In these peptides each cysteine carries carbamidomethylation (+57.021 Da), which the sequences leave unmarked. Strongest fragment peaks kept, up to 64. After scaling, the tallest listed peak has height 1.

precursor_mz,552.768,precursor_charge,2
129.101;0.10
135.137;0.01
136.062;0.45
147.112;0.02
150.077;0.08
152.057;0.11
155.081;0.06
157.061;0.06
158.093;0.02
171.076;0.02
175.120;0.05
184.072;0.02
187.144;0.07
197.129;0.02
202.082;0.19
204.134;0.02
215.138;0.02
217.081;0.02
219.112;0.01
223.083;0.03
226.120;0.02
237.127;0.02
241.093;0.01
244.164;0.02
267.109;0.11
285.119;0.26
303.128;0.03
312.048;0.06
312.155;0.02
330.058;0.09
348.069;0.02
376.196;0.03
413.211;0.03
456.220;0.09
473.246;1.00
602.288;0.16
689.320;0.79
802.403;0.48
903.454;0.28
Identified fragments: 175.120 y(1) +R, 802.403 y(8), 903.454 y(9) +T, 202.082 b(2) +[Carbamyl]-SA, 303.128 b(3) +T, 602.288 b(6) +TTP, 689.320 b(7) +S, 158.093 y(1)-NH3, 184.072 b(2)-H2O, 285.119 b(3)-H2O
Interpretation: [Carbamyl]-SATTTPSGSPR - 85%
Modified residues: carbamylation on the N-terminus | Intensity explained: 46% | Source protein: AP2-associated protein kinase 1 (AAK1, Q2M2I8) | Location: 670-680 | Species: Homo sapiens | Order not shown by the fragments: S1-A2, T4-P6, G8-P10

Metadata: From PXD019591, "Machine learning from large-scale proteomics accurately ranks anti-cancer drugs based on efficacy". Sample source (organism): Homo sapiens. Conditions of this sample: material: cancer cell line. Protease: trypsin. The mass spectrometer was Q Exactive Plus.